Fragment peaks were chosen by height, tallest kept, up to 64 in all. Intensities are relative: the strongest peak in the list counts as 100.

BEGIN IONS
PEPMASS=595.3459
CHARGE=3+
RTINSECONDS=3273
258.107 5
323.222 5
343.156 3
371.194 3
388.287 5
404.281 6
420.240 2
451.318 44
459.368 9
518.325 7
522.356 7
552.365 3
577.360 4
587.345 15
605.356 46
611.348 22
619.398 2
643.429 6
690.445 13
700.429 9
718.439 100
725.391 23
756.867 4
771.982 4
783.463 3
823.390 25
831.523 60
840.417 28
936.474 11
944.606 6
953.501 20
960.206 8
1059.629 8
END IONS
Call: [+304.2071]-VNSIIIDNC[+57.0215]K[+304.2071], probability 0.99
Modified residues: a TMTpro tag on the N-terminus, carbamidomethylation on C9 and a TMTpro tag on K10
Chemical formula: C65[13C]14H136N16[15N]4O23S
Theoretical neutral mass: 1783.0159 Da
Bonds covered: 9 of 9
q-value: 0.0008
Protein: Adenylyl cyclase-associated protein 2 (CAP2, P40123)
Location: 370-379
Measured neutral mass: 1783.016 Da
Peak assignments: 718.439 is b_4, 831.523 is b_5, 605.356 is b_3, 451.318 is y_1, 840.417 is y_4, 823.390 is y_4-NH3, 725.391 is y_3, 611.348 is y_2, 953.501 is y_5, 587.345 is b_3-H2O, 690.445 is a_4, 936.474 is y_5-NH3, 700.429 is b_4-H2O, 1059.629 is b_7, 518.325 is b_2, 944.606 is b_6, 404.281 is b_1, 577.360 is a_3

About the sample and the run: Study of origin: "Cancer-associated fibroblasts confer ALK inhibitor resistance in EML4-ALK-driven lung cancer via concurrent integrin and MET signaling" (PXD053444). Species sampled: Homo sapiens. Recorded for this sample: run type: fraction series; extract: whole proteome (no phospho-enrichment); tmt channels: vehicle (DMSO) or ALK inhibitor (AL1), monoculture or coculture with fibroblasts, 4 replicates each; fraction: 19. Peptides were generated by digestion with trypsin. Spectra from Q Exactive.